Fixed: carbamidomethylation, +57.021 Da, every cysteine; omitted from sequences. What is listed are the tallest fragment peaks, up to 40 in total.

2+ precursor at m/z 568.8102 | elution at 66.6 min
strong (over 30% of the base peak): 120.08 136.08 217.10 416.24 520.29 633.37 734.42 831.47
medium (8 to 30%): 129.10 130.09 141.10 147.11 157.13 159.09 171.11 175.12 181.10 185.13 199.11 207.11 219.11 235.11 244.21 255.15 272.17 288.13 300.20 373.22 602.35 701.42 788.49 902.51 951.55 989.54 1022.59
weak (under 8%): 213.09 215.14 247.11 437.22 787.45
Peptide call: FSAPTLFTPR (very strong)
Modified residues: none; Molecular formula: C54H81N13O14; Calculated monoisotopic mass: 1135.6026 Da; Precursor mass error: +2.9 ppm; Explained intensity: 69%; Backbone bonds with an ion: 9 of 9; Species: Entamoeba histolytica; Measured neutral mass: 1135.606 Da
Interpreted peaks: 120.08 immonium F; 171.11 internal PT-CO; 175.12 y1; 181.10 internal PT-H2O; 199.11 internal PT; 207.11 a2; 215.14 internal TL; 217.10 b2-H2O; 235.11 b2; 255.15 y2-NH3; 272.17 y2; 288.13 b3-H2O; 373.22 y3; 416.24 y7^2; 520.29 y4; 633.37 y5; 734.42 y6; 831.47 y7; 902.51 y8; 989.54 y9

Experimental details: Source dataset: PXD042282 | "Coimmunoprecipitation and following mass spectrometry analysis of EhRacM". The sample is from Entamoeba histolytica HM-1:IMSS. Sample details: strain: HM-1:IMSS; material: trophozoites; genotype: HA-EhRacM overexpression; treatment: DSP crosslinking; medium: BIS medium; extract: anti-HA co-immunoprecipitation eluate. Proteolysis was carried out with trypsin. Acquired on Orbitrap Fusion Lumos.